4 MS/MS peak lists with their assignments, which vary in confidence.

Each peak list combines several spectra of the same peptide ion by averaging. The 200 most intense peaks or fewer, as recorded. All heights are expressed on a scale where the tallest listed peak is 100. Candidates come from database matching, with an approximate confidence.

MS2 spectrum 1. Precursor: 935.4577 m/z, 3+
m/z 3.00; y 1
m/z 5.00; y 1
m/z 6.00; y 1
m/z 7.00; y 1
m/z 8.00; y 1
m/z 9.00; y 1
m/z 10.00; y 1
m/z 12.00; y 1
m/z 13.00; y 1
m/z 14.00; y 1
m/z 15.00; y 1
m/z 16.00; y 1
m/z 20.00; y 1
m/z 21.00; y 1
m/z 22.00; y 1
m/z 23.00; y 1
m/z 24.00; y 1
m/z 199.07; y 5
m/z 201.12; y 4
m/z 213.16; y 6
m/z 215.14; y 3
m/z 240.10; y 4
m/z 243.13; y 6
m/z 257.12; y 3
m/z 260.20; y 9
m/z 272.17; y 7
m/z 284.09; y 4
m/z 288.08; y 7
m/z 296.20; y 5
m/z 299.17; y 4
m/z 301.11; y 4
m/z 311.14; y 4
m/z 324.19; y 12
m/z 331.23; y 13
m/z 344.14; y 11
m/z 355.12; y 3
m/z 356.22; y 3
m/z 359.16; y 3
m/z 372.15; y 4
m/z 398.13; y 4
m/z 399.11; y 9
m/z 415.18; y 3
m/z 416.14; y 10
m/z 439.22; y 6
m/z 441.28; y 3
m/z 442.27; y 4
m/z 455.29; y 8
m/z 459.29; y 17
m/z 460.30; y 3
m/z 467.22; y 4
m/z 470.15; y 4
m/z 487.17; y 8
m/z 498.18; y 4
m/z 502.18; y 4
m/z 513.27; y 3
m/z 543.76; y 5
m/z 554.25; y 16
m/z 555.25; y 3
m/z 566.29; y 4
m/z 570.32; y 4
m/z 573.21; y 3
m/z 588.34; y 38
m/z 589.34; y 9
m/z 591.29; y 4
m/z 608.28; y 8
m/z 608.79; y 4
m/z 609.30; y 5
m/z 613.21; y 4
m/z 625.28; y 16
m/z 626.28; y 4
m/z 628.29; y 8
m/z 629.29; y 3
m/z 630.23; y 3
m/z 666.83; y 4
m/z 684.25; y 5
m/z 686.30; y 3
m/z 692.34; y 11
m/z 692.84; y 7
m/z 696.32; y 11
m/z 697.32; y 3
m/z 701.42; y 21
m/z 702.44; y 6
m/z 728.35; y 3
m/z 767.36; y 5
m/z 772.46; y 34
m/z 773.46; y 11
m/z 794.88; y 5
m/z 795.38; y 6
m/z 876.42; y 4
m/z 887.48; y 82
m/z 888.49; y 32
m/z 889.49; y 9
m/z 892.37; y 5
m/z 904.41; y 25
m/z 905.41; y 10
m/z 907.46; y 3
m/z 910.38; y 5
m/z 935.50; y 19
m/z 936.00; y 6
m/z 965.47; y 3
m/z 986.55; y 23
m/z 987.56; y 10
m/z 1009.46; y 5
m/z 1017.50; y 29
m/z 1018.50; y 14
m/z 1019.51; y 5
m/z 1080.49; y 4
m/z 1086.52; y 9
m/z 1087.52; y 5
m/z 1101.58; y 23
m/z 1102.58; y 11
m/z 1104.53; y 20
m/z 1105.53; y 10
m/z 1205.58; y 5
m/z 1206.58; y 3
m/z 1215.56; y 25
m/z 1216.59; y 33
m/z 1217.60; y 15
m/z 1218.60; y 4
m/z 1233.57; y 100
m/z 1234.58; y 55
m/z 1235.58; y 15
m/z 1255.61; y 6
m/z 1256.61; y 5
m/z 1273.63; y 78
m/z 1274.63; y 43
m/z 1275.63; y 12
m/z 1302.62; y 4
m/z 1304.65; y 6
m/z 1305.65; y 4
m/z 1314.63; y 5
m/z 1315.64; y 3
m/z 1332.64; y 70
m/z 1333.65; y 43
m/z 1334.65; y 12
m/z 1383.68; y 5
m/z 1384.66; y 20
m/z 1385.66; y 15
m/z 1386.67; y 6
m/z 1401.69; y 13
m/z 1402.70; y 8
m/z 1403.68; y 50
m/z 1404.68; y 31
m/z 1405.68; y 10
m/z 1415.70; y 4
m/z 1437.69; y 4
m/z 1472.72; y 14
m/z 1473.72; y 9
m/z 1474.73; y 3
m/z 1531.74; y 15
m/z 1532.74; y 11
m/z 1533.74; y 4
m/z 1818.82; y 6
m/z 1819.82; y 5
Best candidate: Q(-17.03)VIDDAAAHLSEVAQGDDVDAIEQAIK - 99%
Fragment ions: 201.12 = int(LS); 213.16 = int(VI); 215.14 = int(IE-CO); 243.13 = int(IE); 257.12 = int(AQG); 260.20 = y2; 288.08 = int(GDD); 296.20 = a3; 299.17 = int(VAQ); 301.11 = int(QGD); 324.19 = b3; 331.23 = y3; 344.14 = int(IDD); 372.15 = int(AQGD); 415.18 = int(IDDA); 416.14 = int(QGDD); 439.22 = b4; 441.28 = y4-H2O; 442.27 = y4-NH3; 459.29 = y4; 460.30 = y4 M+1; 467.22 = int(HLSE); 543.76 = b11-H2O^2; 554.25 = b5; 555.25 = b5 M+1; 570.32 = y5-H2O; 588.34 = y5; 589.34 = y5 M+1; 608.28 = b12-H2O^2; 608.79 = b12-H2O^2 M+1; 609.30 = b12-H2O^2 M+2; 625.28 = b6; 626.28 = b6 M+1; 666.83 = b13^2; 692.34 = y13-H2O^2; 692.84 = y13-H2O^2 M+1; 696.32 = b7; 697.32 = b7 M+1; 701.42 = y6; 702.44 = y6 M+1; 728.35 = y14-NH3^2; 767.36 = b8; 772.46 = y7; 773.46 = y7 M+1; 794.88 = b16^2; 795.38 = b16^2 M+1; 876.42 = a9; 887.48 = y8; 888.49 = y8 M+1; 889.49 = y8 M+2; 904.41 = b9; 905.41 = b9 M+1; 986.55 = y9; 987.56 = y9 M+1; 1017.50 = b10; 1018.50 = b10 M+1; 1019.51 = b10 M+2; 1086.52 = b11-H2O; 1087.52 = b11-H2O M+1; 1101.58 = y10; 1102.58 = y10 M+1; 1104.53 = b11; 1105.53 = b11 M+1; 1205.58 = a12; 1206.58 = a12 M+1; 1215.56 = b12-H2O; 1233.57 = b12; 1234.58 = b12 M+1; 1235.58 = b12 M+2; 1255.61 = y12-H2O; 1256.61 = y12-H2O M+1; 1273.63 = y12; 1274.63 = y12 M+1; 1275.63 = y12 M+2; 1304.65 = a13; 1305.65 = a13 M+1; 1314.63 = b13-H2O; 1315.64 = b13-H2O M+1; 1332.64 = b13; 1333.65 = b13 M+1; 1334.65 = b13 M+2; 1383.68 = y13-H2O; 1384.66 = y13-NH3; 1385.66 = y13-NH3 M+1; 1386.67 = y13-NH3 M+2; 1401.69 = y13; 1402.70 = precursor^2; 1403.68 = b14; 1404.68 = b14 M+1; 1405.68 = b14 M+2; 1472.72 = y14; 1473.72 = y14 M+1; 1474.73 = y14 M+2; 1531.74 = b15; 1532.74 = b15 M+1; 1533.74 = b15 M+2; 1818.82 = b18; 1819.82 = b18 M+1

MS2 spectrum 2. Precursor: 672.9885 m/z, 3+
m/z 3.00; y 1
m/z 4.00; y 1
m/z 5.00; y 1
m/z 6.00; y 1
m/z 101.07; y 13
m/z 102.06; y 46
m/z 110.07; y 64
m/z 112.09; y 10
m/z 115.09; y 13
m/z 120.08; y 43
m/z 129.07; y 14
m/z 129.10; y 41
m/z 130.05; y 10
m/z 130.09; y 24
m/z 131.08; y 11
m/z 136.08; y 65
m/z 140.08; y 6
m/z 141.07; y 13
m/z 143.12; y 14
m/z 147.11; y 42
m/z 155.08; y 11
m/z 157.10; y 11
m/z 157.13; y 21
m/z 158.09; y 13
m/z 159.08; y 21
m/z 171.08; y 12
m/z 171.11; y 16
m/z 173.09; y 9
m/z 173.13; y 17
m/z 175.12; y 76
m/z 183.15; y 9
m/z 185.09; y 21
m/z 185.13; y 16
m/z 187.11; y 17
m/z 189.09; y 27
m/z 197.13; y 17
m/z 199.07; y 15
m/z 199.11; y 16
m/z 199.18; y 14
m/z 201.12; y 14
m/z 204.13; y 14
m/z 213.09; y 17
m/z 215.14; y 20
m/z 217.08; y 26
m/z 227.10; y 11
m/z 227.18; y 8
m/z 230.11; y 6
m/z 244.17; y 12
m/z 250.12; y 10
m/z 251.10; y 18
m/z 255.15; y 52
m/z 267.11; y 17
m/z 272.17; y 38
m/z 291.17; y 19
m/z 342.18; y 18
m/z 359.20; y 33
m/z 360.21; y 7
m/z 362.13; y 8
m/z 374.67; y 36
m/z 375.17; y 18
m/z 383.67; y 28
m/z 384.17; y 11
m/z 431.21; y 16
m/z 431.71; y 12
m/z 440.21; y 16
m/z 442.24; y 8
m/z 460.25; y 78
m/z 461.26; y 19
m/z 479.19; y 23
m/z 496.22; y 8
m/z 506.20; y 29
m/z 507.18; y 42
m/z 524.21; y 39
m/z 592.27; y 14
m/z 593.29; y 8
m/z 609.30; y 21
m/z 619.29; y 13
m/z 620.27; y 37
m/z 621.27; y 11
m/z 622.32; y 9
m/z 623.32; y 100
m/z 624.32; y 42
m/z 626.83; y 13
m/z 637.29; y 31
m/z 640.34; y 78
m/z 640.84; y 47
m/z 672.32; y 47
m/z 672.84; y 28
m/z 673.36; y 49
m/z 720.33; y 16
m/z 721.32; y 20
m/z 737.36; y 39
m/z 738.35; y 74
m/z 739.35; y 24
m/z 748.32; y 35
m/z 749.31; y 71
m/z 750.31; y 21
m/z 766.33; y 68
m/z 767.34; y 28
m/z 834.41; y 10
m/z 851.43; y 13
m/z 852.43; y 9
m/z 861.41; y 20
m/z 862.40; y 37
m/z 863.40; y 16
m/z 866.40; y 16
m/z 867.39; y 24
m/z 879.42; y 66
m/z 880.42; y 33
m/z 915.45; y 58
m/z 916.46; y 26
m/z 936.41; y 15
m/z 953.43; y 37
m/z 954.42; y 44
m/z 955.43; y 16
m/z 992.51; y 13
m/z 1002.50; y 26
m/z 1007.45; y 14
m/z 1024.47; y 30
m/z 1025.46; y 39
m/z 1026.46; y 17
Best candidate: QEEHIELIASEN(+0.98)YTSPR - 99%
Fragment ions: 101.07 = a1; 102.06 = E immonium; 110.07 = H immonium; 112.09 = R-NH3 immonium; 131.08 = int(AS-CO); 136.08 = Y immonium; 141.07 = int(AS-H2O); 157.10 = int(SP-CO); 157.13 = int(IA-CO); 158.09 = y1-NH3; 159.08 = int(AS); 171.08 = int(TS-H2O); 175.12 = y1; 185.09 = int(SP); 185.13 = int(IA); 189.09 = int(TS); 199.07 = int(SE-H2O); 199.18 = int(LI-CO); 217.08 = int(SE); 227.18 = int(LI); 230.11 = a2; 255.15 = y2-NH3; 267.11 = int(EH); 272.17 = y2; 342.18 = y3-NH3; 359.20 = y3; 360.21 = y3 M+1; 374.67 = b6-H2O^2; 375.17 = b6-H2O^2 M+1; 383.67 = b6^2; 384.17 = b6^2 M+1; 431.21 = b7-H2O^2; 431.71 = b7-H2O^2 M+1; 440.21 = b7^2; 442.24 = y4-H2O; 460.25 = y4; 461.26 = y4 M+1; 496.22 = a4; 506.20 = b4-H2O; 507.18 = b4-NH3; 524.21 = b4; 609.30 = a5; 619.29 = b5-H2O; 620.27 = b5-NH3; 621.27 = b5-NH3 M+1; 623.32 = y5; 624.32 = y5 M+1; 637.29 = b5; 720.33 = y6-H2O; 721.32 = y6-NH3; 738.35 = y6; 739.35 = y6 M+1; 748.32 = b6-H2O; 749.31 = b6-NH3; 750.31 = b6-NH3 M+1; 766.33 = b6; 767.34 = b6 M+1; 851.43 = a7; 852.43 = a7 M+1; 861.41 = b7-H2O; 862.40 = b7-NH3; 863.40 = b7-NH3 M+1; 867.39 = y7; 879.42 = b7; 880.42 = b7 M+1; 936.41 = y8-H2O; 954.42 = y8; 955.43 = y8 M+1; 992.51 = b8; 1007.45 = y9-H2O; 1025.46 = y9; 1026.46 = y9 M+1

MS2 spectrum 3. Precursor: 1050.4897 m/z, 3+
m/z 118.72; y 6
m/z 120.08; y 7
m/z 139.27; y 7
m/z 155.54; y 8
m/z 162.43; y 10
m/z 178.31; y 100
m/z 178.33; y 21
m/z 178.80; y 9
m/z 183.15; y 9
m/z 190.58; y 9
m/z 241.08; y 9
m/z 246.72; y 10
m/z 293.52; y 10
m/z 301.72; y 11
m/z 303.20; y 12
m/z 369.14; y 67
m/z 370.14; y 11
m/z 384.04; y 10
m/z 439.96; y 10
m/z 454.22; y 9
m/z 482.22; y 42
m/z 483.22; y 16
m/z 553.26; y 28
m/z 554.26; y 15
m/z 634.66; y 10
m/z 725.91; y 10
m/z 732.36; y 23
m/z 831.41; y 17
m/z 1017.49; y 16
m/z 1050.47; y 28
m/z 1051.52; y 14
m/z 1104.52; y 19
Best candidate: Q(-17.03)EQLAVTN(+0.98)NDENSTYLIQSWVENADGVK - 30%; Q(-17.03)EQLAVTNN(+0.98)DENSTYLIQSWVENADGVK - 30%; Q(-17.03)EQLAVTNNDEN(+0.98)STYLIQSWVENADGVK - 30%
The fragments leave the site open.
Fragment ions, assuming the first: 241.08 = b2; 303.20 = y3; 369.14 = b3; 370.14 = b3 M+1; 454.22 = a4; 482.22 = b4; 483.22 = b4 M+1; 553.26 = b5; 554.26 = b5 M+1; 732.36 = y7; 831.41 = y8; 1017.49 = y9; 1050.47 = precursor^3; 1104.52 = y10

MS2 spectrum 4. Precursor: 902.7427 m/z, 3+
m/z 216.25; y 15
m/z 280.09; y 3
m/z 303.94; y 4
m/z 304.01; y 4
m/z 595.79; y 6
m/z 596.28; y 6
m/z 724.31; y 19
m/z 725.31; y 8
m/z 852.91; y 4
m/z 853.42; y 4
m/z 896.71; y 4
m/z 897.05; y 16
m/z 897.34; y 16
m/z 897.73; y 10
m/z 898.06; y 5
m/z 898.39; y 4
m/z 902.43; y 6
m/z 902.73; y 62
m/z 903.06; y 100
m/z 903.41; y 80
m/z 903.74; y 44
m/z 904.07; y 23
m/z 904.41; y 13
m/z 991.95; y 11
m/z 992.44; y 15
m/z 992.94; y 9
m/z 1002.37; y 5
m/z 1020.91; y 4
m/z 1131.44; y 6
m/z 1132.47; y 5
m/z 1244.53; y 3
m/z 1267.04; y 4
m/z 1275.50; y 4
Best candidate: RELYEVERDGNTIEYDGMTMER - 60%; another sequence or form - 40%
Fragment ions: 595.79 = b9^2; 596.28 = b9^2 M+1; 724.31 = y6; 725.31 = y6 M+1; 852.91 = b14^2; 853.42 = b14^2 M+1; 897.05 = precursor-NH3^3; 902.73 = precursor^3; 903.06 = precursor^3 M+1; 903.41 = precursor^3 M+2; 903.74 = precursor^3 M+3; 991.95 = b16^2; 992.44 = b16^2 M+1; 992.94 = b16^2 M+2; 1002.37 = y8; 1131.44 = y9; 1244.53 = y10; 1267.04 = y21-NH3^2

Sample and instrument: The analysed material came from Escherichia coli. The spectra were recorded with HCD fragmentation.